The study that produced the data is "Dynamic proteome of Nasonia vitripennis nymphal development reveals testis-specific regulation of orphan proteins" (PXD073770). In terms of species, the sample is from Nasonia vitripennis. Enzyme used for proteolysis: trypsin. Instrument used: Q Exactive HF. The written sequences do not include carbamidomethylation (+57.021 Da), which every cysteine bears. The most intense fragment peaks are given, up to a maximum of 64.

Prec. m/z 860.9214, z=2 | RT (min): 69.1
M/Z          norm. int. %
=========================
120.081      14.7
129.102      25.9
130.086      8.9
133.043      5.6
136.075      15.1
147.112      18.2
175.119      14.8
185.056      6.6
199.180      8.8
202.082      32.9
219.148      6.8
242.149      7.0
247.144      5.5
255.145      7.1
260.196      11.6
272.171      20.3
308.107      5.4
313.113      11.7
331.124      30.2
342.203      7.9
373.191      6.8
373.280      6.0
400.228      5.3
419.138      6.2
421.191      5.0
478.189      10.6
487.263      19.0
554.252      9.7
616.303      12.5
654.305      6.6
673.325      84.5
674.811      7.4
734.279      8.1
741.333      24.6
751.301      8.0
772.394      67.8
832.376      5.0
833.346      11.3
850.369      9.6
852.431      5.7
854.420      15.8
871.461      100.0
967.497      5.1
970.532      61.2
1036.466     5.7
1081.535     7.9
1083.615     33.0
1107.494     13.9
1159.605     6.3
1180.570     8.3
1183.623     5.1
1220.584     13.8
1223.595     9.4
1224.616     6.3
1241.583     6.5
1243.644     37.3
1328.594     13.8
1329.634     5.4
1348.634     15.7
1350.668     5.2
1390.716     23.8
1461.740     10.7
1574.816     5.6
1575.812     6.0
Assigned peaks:
Imm-F: 120.081
Imm-C(cam): 133.043
y1: 175.119
b2-NH3: 185.056
b2: 202.082
y2-NH3: 255.145
y2: 272.171
FC internal: 308.107
b3-H2O: 313.113
b3: 331.124
CLV internal: 373.191
y3: 400.228
FCL internal: 421.191
b4: 478.189
y4: 487.263
y5: 616.303
y6: 673.325
b6-NH3: 734.279
b6: 751.301
y7: 772.394
b7-NH3: 833.346
b7: 850.369
y8: 871.461
y9: 970.532
y10: 1083.615
y11: 1243.644
y12: 1390.716
ID: NSEFCLVVVGESQPR
ID confidence: very strong
Formula: C73H117N21O25S
Precursor error: +1.9 ppm
Share of listed intensity explained: 65%
Cleavages seen: 13 of 14
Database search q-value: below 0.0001
Source protein: Uncharacterized protein (A0A7M7IP25)
Protein positions: 374-388
Species: Nasonia vitripennis
Neutral mass: 1719.828 Da
Looks chimeric with: VFM[Oxidation]SCNLISGMYQR, charge 2, m/z 861.40; its peaks: b2 247.144, y5 654.305, y6 741.333, y7 854.420, y8 967.497, y10 1241.583